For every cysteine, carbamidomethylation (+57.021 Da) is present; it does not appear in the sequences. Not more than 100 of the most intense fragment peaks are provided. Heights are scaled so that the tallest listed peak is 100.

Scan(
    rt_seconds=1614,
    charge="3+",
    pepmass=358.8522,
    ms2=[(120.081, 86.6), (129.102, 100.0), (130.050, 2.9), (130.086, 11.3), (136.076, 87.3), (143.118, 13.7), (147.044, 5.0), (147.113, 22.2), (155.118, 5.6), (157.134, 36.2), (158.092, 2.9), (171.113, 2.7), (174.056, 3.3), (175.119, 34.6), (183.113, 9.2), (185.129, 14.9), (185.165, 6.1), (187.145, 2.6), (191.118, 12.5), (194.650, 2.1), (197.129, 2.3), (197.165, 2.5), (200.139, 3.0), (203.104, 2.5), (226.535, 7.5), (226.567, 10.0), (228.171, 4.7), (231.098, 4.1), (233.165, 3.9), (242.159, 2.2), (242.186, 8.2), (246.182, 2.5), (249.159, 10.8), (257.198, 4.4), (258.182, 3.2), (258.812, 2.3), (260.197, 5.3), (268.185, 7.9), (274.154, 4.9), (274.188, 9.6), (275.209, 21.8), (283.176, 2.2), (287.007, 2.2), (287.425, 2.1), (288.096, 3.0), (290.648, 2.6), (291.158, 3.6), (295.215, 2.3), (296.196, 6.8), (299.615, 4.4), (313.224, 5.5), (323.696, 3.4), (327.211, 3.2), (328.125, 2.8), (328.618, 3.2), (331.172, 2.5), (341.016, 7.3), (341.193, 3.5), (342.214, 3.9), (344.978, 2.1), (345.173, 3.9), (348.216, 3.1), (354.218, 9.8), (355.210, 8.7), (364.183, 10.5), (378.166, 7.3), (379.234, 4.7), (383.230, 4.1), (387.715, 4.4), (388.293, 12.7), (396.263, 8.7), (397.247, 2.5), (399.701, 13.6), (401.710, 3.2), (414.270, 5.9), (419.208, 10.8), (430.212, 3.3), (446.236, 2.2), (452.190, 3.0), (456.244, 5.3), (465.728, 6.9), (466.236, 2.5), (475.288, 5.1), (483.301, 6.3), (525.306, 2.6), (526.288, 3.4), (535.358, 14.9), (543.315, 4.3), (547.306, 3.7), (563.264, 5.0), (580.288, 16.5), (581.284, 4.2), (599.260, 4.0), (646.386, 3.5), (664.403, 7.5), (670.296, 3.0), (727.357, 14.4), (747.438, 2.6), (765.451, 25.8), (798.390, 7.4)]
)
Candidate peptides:
#1 YLAFNM(diox)RK, moderate
Precursor neutral mass: 1073.535 Da
Peak assignments:
* 120.081 = Imm-F
* 129.102 = y1-H2O
* 130.086 = y1-NH3
* 136.076 = Imm-Y
* 147.113 = y1
* 249.159 = a2
* 290.648 = y4++
* 364.183 = y5++
* 399.701 = y6++
* 456.244 = y7++
* 563.264 = y4-NH3
* 580.288 = y4
* 727.357 = y5
* 798.390 = y6

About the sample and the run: This sample is of Fervidobacterium pennivorans DSM 9078 origin. Sample details: strain: DSM 9078; genome: CP003260. Protease used: trypsin. The data come from Orbitrap Exploris 480.